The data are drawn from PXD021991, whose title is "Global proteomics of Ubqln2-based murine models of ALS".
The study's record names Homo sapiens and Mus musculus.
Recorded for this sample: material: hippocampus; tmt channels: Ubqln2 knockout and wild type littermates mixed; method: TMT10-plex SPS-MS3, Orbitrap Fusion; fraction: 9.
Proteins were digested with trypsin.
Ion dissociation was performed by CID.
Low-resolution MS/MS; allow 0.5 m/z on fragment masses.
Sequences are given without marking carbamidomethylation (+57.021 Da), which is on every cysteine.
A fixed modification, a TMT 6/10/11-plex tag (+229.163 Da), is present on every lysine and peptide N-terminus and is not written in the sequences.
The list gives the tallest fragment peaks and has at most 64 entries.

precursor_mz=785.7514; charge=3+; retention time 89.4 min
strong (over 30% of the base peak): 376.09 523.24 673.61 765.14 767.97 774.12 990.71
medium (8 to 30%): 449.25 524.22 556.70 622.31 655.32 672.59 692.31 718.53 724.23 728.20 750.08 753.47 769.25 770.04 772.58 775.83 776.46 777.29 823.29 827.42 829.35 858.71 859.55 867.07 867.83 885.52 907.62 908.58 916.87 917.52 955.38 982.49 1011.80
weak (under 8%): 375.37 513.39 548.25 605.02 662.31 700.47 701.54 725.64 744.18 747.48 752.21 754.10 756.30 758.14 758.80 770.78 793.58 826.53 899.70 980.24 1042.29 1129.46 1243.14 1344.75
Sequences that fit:
* VNGEVVQSSNTNQM[Oxidation]VFK	confident
Modified residues: oxidation on M14
Molecular formula: C95[13C]8H169N25[15N]2O33S
Cleavages seen: 11 of 16
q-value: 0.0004
Residues the ladder does not order: V1-V5, N10-T11
Fragment ions:
376.09: y1
449.25: y5++
523.24: y2
524.22: y2 isotope
622.31: y3
672.59: b11++
728.20: b5
765.14: y11++
769.25: y4
827.42: b6
867.83: b14++
916.87: b15++
955.38: b7
990.71: b16++
1042.29: b8
1129.46: b9
1344.75: b11